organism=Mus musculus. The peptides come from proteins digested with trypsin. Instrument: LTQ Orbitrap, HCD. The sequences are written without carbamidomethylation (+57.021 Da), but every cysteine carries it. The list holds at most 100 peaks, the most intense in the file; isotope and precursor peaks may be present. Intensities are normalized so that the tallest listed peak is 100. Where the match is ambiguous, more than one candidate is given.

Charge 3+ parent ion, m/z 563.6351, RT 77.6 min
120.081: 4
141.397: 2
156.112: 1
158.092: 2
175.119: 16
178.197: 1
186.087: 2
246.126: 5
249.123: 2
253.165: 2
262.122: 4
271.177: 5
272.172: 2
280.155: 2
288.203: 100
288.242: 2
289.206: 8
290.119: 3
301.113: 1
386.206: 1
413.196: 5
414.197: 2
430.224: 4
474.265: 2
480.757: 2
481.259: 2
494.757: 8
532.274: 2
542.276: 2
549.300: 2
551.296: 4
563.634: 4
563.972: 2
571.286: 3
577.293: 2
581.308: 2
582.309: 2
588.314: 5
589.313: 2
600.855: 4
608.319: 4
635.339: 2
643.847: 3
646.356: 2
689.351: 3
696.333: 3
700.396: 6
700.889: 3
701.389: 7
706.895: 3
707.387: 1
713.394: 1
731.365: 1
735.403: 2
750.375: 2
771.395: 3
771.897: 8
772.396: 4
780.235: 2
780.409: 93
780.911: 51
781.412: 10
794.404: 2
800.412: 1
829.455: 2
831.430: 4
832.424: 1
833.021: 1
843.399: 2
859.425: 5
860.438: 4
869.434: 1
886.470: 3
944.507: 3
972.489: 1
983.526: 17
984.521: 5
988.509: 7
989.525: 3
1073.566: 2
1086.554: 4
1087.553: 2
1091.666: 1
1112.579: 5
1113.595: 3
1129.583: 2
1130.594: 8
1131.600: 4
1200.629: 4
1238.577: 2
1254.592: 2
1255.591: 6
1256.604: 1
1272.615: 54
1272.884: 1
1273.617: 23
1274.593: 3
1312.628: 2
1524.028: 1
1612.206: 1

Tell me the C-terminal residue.
Arginine, written R.

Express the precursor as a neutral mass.
1687.883 Da, found by subtracting 1.00728 from the m/z and multiplying the difference by 3.

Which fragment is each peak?
y1 175.12; y2 288.20; y4 474.27; y5 588.31; y6 701.39; y7 829.46; y8 886.47; y9 983.53; y10 1130.59; y12^2+ 700.40; b9 988.51; b9^2+ 494.76; b10^2+ 551.30; b11^2+ 608.32; b12^2+ 643.85; y1-NH3 158.09; y2-NH3 271.18; y3-NH3 386.21; y5-NH3 571.29; y8-NH3 869.43; y10-H2O 1112.58; y13-NH3^2+ 735.40; b6-NH3 689.35; b12-NH3^2+ 635.34; int GQ 186.09; int NAD 301.11; int LNAD 414.20; imm. F 120.08; y2 isotope 289.21; y5 isotope 589.31; y9 isotope 984.52; y10 isotope 1131.60

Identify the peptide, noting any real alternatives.
TTSLRFPGQLNADLR (highly likely, 90%)

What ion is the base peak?
The peak at m/z 288.203 is assigned to y2, which represents the last 2 residues (LR), charge 1+.

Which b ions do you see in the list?
b9, b10, b11 and b12.